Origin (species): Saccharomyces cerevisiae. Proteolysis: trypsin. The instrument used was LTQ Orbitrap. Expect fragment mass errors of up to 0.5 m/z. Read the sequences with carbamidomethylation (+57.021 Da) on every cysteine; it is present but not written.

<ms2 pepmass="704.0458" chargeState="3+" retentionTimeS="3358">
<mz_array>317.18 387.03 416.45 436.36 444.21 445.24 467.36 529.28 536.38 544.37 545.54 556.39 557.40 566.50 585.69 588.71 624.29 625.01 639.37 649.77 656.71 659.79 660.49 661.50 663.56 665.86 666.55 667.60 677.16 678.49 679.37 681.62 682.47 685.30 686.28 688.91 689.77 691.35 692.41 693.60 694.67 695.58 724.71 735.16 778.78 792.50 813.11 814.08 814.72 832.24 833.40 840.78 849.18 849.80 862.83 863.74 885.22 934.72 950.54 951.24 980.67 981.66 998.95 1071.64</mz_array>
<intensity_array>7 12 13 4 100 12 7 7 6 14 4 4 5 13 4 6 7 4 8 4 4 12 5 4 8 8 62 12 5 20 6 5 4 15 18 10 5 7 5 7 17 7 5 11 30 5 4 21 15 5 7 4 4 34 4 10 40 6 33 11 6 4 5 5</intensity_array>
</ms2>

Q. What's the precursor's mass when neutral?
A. Computed: 2109.116 Da. Method: (m/z − 1.00728) × 3.

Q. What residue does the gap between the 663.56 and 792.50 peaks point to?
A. Difference 128.94, in line with glutamate (E) (residue mass 129.04).

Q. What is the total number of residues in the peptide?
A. Its length is 21 residues.

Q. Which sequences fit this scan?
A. IPMAAASIGQVHAAELPSGQR[Label:13C(6)] [0.99]

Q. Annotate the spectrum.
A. y(6)+ (663.56), y(7)+ +E (792.50), y(10)+ +HAA (1071.64), y(10)++ (536.38), y(13)++ +GQV (678.49), y(14)++ +I (735.16), y(15)++ +S (778.78), y(16)++ +A (814.08), y(17)++ +A (849.80), y(18)++ +A (885.22), y(19)++ +M (950.54), y(20)+++ +P (666.55), b(14)++ (659.79)

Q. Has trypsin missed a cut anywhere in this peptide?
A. No missed cleavages.

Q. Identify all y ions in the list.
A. y6, y7, y10, y13, y14, y15, y16, y17, y18, y19 and y20.

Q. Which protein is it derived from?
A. Atypical kinase COQ8, mitochondrial (COQ8, P27697), residues 192 to 212.